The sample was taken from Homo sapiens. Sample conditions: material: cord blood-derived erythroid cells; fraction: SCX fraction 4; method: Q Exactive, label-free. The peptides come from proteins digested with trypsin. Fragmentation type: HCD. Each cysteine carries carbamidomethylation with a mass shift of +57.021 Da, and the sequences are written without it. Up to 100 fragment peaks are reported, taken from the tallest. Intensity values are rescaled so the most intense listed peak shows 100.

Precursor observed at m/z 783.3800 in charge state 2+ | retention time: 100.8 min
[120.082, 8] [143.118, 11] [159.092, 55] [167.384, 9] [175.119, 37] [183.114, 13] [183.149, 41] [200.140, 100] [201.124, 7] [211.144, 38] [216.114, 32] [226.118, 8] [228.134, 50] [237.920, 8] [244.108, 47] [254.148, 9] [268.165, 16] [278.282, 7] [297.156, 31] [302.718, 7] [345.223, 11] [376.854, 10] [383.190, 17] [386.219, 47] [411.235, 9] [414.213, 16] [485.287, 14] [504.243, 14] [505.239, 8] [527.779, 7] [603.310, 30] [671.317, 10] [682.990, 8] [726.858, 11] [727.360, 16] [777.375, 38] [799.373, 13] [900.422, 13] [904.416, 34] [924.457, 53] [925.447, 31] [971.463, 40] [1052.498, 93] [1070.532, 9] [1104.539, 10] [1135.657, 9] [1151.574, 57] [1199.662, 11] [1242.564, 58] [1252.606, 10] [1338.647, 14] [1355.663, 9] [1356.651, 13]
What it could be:
* GLGWVQFSSEEGLR with an M+1 precursor | 90%
PTMs: none
Bond coverage: 8 of 13
Source protein: SRA stem-loop-interacting RNA-binding protein, mitochondrial (SLIRP, Q9GZT3)
Residues: 61-74
Protein's organism: Homo sapiens
Precursor neutral mass: 1564.745 Da (M+1 peak)
Stretches of unproven order: G1-G3, G12-L13
Peak identities: 120.08: imm(F), 143.12: a2, 159.09: imm(W), 175.12: y1, 200.14: a3, 216.11: int. GW-CO, 228.13: b3, 244.11: int. GW, 345.22: y3, 386.22: a4, 414.21: b4, 603.31: y5, 777.38: y7, 924.46: y8, 1052.50: y9, 1151.57: y10